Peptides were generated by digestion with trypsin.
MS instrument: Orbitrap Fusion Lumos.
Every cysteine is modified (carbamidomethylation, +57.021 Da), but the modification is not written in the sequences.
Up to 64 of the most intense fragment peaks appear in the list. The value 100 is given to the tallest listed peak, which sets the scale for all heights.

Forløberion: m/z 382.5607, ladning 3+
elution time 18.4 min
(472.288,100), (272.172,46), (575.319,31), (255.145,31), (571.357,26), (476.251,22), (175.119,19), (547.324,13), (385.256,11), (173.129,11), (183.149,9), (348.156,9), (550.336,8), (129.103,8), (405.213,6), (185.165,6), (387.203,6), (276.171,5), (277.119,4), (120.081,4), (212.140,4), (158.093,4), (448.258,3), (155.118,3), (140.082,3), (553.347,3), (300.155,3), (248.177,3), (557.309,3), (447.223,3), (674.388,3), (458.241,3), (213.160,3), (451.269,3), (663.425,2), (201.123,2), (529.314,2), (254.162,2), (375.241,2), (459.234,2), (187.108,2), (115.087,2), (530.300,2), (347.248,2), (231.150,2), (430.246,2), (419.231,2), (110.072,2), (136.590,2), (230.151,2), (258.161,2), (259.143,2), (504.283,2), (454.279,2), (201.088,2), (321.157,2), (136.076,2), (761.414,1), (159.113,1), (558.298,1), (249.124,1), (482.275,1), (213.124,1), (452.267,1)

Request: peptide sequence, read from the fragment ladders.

With m/z 382.5607 and charge 3+, the precursor has a neutral mass of 1144.660 Da.

y series, read from the C-terminus, beginning at water plus a proton (19.018):
y1 175.119: +156.101 = R
y2 272.172: +97.053 = P
y3 385.256: +113.084 = L/I
y4 472.288: +87.032 = S
y5 571.357: +99.069 = V
Going from the last y ion to the whole peptide (MH+): 574.31 = a stretch that the mass alone does not identify

In the b series, reading runs from the N-terminus and begins at a proton (1.007):
b2 276.171: +275.164 = possibly F + K
b3 405.213: +129.042 = E
b4 476.251: +71.038 = A
b5 575.319: +99.068 = V
b6 674.388: +99.069 = V
b7 761.414: +87.026 = S
Subtracting water and the last b ion from MH+: 366.24 = a stretch that the mass alone does not identify

Combined: (275.164 Da)EAVVSLPR. These steps give only the mass of each gap. Each L may be isoleucine.

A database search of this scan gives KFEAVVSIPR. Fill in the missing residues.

- KF: calculated 275.163, observed 275.164
Calculated mass 1144.660 Da; observed 1144.660 Da.

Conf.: confident
Identified fragments: y4 at 472.288 | y2 at 272.172 | b5 at 575.319 | y2-NH3 at 255.145 | y5 at 571.357 | b4 at 476.251 | y1 at 175.119 | a5 at 547.324 | y3 at 385.256 | int SI-CO at 173.129 | int FEA at 348.156 | b3 at 405.213 | b3-H2O at 387.203 | b2 at 276.171 | int FE at 277.119 | imm(F) at 120.081 | y1-NH3 at 158.093 | a4 at 448.258 | y5-H2O at 553.347 | int EAV at 300.155 | a2 at 248.177 | b5-H2O at 557.309 | int FEAV at 447.223 | b6 at 674.388 | b4-H2O at 458.241 | int SI at 201.123 | y2-H2O at 254.162 | int VS at 187.108 | y2++ at 136.590 | b2-H2O at 258.161 | b2-NH3 at 259.143 | y4-H2O at 454.279 | int EA at 201.088 | b7 at 761.414 | int VS-CO at 159.113 | b5-NH3 at 558.298 | int FE-CO at 249.124